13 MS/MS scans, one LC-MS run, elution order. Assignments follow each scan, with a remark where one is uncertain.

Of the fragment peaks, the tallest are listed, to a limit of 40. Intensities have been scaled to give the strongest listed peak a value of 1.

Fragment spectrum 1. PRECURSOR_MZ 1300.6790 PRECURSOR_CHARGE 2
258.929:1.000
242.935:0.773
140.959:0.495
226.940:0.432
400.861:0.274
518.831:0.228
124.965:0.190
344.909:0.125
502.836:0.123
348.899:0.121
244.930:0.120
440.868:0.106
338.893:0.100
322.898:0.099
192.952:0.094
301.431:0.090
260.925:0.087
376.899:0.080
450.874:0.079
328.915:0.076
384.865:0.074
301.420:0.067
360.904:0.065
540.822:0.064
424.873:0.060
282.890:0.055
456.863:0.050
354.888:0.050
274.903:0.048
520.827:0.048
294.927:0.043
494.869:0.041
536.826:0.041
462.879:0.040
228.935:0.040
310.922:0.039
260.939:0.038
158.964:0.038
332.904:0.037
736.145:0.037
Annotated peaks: -
Putative IDs: no reliable match

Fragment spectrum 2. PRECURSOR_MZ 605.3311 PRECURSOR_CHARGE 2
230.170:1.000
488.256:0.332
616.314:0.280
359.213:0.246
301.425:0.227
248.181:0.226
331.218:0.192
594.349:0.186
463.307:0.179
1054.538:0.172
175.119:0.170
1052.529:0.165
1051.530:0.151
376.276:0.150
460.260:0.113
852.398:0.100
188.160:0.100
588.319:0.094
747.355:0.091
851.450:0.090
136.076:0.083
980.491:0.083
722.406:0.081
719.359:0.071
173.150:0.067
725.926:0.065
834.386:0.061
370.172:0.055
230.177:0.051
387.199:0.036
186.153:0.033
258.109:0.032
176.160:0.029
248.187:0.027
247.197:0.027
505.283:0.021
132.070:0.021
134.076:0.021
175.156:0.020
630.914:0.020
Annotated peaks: -
Putative IDs: no confident match

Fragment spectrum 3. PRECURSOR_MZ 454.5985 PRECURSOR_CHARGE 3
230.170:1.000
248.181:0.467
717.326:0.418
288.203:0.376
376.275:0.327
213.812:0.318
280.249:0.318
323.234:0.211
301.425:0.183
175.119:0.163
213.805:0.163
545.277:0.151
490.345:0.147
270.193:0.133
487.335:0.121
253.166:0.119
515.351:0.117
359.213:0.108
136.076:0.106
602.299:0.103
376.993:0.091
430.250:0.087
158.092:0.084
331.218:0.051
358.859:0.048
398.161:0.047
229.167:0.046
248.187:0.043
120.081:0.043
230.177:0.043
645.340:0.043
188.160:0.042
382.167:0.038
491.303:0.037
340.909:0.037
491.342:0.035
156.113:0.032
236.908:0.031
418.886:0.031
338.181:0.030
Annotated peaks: 376.28 is y1, 323.23 is y3++, 359.21 is b1, 430.25 is b2, 545.28 is b3, 602.30 is b4, 717.33 is b5, 515.35 is y2-NH3, 331.22 is a1, 230.17 is tag ion
Putative IDs:
1) [+229.1629]-EADGDLRK[+229.1629] | very likely, 85%
2) something else | long shot, 15%
Mass error: +1.5 ppm | Share of listed intensity explained: 43%

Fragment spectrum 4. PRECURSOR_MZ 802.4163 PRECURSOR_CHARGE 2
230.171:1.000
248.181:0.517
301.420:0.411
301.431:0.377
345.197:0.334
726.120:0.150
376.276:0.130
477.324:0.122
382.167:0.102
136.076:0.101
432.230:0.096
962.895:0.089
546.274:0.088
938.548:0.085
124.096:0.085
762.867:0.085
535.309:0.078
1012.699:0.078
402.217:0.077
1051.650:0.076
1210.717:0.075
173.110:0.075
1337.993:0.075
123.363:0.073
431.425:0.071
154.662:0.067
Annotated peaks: 376.28 is y1, 477.32 is y2, 345.20 is b1, 432.23 is b2, 546.27 is b3, 136.08 is Y immonium, 230.17 is tag ion
Putative IDs:
1) [+229.1629]-DSNTSYTETK[+229.1629] | likely, 80%
2) something else | long shot, 20%

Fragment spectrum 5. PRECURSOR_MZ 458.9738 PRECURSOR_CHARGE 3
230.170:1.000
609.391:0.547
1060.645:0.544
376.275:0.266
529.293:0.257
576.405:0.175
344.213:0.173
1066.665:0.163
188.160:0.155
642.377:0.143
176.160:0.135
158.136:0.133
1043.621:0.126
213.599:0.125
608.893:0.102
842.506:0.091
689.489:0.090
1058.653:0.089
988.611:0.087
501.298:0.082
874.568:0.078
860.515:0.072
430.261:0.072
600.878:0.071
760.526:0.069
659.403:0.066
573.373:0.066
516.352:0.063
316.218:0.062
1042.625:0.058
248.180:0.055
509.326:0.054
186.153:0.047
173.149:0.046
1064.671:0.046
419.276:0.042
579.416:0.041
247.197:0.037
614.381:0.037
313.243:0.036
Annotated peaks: -
Putative IDs: no confident match

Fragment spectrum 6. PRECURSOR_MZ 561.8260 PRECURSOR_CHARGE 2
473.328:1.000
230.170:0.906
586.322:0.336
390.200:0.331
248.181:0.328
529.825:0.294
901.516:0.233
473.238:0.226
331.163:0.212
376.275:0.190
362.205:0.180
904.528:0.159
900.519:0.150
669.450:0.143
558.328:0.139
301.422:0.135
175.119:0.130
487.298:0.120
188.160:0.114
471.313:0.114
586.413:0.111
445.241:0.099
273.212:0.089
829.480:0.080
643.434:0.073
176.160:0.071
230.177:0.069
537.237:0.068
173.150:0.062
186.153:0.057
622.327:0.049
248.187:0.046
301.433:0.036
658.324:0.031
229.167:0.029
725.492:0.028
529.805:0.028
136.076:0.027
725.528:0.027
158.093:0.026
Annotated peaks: 376.28 is y1, 473.33 is y2, 586.41 is y3, 537.24 is b4, 473.24 is b4-CH4SO, 586.32 is b5-CH4SO, 529.83 is parent-CH4SO++, 230.17 is tag ion
Putative IDs:
1) [+42.0106]-M[+15.9949]SFLLPK[+229.1629] | toss-up, 45%
2) something else | toss-up, 55%

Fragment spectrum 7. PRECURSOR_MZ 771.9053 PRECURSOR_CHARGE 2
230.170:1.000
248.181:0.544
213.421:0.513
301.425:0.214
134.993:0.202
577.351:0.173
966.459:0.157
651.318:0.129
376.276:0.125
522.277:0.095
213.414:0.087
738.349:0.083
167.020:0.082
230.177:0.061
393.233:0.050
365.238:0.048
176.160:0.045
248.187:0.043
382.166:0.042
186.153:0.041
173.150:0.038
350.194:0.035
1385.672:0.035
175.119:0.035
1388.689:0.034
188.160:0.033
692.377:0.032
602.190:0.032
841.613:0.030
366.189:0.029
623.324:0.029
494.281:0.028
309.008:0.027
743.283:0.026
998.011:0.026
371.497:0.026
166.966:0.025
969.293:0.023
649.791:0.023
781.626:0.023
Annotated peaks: 376.28 is y1, 577.35 is y3, 692.38 is y4, 393.23 is b1, 522.28 is b2, 651.32 is b3, 738.35 is b4, 966.46 is b6, 365.24 is a1, 494.28 is a2, 623.32 is a3, 230.17 is tag ion
Putative IDs:
1) [+229.1629]-YEESLDSNK[+229.1629] | very likely, 95%
Mass error: -1.2 ppm | Share of listed intensity explained: 45%

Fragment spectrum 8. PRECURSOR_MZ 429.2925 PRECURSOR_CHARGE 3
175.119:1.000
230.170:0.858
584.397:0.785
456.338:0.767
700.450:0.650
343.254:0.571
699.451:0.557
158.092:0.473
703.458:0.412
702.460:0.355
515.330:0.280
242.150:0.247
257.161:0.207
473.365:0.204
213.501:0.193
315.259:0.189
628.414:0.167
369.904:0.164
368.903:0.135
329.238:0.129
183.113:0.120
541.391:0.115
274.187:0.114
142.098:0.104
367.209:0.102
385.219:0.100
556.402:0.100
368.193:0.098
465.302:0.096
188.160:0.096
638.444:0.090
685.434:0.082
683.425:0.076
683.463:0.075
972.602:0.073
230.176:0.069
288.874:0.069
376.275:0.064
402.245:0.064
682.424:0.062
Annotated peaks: -
Putative IDs: not identified

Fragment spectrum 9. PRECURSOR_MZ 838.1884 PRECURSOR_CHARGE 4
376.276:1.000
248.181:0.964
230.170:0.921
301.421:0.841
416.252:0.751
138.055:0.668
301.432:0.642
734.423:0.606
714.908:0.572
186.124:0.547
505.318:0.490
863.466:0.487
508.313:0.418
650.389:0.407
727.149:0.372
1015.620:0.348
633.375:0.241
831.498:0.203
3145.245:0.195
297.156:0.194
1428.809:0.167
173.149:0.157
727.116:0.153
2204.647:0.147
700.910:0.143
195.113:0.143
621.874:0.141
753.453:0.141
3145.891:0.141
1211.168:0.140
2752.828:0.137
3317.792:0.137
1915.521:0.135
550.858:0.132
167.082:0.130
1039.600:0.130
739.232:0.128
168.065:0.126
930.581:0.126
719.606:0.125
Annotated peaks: -
Putative IDs: no confident match

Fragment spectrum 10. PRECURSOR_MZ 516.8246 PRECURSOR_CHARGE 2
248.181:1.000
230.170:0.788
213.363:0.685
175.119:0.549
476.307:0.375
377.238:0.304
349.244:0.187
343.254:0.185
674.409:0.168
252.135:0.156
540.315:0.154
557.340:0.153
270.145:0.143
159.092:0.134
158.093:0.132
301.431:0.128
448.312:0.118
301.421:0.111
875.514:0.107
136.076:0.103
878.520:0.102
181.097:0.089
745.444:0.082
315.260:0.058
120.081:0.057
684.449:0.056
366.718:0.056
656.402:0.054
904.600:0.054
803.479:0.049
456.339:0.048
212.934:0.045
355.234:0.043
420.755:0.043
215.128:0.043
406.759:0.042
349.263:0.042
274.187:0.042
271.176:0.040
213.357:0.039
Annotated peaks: 175.12 is y1, 557.34 is y5, 377.24 is b1, 476.31 is b2, 674.41 is b4, 745.44 is b5, 158.09 is y1-NH3, 271.18 is y2-NH3, 540.32 is y5-NH3, 349.24 is a1, 448.31 is a2, 252.14 is int(PTA-H2O), 270.15 is int(PTA), 120.08 is F immonium, 230.17 is tag ion
Putative IDs:
1) [+229.1629]-FVPTALR | likely, 75%
2) something else | long shot, 25%

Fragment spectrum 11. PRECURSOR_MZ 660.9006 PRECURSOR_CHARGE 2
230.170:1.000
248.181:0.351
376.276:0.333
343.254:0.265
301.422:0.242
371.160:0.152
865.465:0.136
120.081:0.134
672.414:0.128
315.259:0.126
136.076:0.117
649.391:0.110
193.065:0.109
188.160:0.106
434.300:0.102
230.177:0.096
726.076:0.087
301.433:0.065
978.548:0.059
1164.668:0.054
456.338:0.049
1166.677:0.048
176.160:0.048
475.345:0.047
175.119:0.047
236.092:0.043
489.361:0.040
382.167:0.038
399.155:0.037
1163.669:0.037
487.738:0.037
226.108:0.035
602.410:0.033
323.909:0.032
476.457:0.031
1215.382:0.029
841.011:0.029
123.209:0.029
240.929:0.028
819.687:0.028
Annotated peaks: 376.28 is y1, 489.36 is y2, 649.39 is y3, 865.47 is y5, 978.55 is y6, 343.25 is b1, 456.34 is b2, 672.41 is b4, 315.26 is a1, 230.17 is tag ion
Putative IDs:
1) [+229.1629]-LLTDC[+57.0215]LK[+229.1629] | likely, 80%
2) something else | long shot, 20%

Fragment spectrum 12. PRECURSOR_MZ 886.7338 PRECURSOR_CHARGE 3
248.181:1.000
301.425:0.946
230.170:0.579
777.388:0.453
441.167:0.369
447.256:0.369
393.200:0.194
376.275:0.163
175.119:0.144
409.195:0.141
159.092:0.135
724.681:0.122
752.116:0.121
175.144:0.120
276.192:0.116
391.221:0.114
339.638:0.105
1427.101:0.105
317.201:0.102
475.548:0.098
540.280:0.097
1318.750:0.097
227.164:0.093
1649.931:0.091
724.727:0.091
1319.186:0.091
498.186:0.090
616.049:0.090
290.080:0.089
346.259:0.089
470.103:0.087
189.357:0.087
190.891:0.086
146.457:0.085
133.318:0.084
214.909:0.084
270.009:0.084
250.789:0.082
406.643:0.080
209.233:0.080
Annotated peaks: -
Putative IDs: unassigned

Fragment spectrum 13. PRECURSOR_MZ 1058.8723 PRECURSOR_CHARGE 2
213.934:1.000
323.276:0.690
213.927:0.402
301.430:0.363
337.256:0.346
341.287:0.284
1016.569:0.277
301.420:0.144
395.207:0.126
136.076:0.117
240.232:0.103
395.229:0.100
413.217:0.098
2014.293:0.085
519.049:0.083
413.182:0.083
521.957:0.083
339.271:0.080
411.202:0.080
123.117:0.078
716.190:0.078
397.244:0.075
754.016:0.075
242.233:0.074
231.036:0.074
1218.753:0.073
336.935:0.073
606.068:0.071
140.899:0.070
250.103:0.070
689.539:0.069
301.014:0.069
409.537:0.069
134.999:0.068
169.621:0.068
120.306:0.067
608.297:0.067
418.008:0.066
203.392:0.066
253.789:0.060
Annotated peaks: -
Putative IDs: no peptide assigned

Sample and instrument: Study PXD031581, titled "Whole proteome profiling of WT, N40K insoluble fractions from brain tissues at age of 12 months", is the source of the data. The sample material stems from Mus musculus. Recorded for this sample: run type: fraction series; material: hippocampus; time: 12 months of age; extract: RIPA-insoluble fraction (8 M urea, 2% SDS); tmt mix: wild type and N40K transgenic; fraction: 25. The protein sample was treated with trypsin for digestion. Data were collected with HCD fragmentation on Q Exactive HF.